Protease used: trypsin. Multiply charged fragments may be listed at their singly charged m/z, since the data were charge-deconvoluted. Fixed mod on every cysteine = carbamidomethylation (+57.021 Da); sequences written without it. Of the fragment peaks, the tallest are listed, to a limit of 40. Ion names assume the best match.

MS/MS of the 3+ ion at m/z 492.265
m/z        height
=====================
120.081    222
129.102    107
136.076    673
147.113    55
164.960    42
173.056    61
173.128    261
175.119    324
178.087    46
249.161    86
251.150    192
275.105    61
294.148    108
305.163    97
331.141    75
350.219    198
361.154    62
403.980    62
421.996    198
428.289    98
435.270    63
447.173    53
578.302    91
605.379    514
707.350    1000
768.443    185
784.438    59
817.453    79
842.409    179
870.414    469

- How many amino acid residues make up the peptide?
  13 amino acid residues.

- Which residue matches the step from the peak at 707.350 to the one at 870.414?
  The distance between the peaks is 163.064, which fits the residue mass of tyrosine (Y), 163.063.

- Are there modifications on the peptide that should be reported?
  No, nothing to report.

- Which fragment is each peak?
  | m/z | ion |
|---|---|
| 175.12 | y1 +R |
| 435.27 | y3 +FI |
| 605.38 | y5 +IG |
| 768.44 | y6 +Y |
| 251.15 | b2 +IH |
| 350.22 | b3 +V |
| 578.30 | b6 +NGG |
| 707.35 | b7 +E |
| 870.41 | b8 +Y |
| 120.08 | imm F |
| 136.08 | imm Y |

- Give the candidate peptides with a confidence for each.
  IHVNGGEYIGFIR
How sure: high, 99%
Not ruled out: -

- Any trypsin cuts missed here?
  None were missed.

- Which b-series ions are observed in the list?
  b2, b3, b6, b7 and b8.

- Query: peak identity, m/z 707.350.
  The ion b7 accounts for m/z 707.350: the first 7 residues (IHVNGGE), charge 1+.

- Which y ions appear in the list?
  y1, y3, y5 and y6.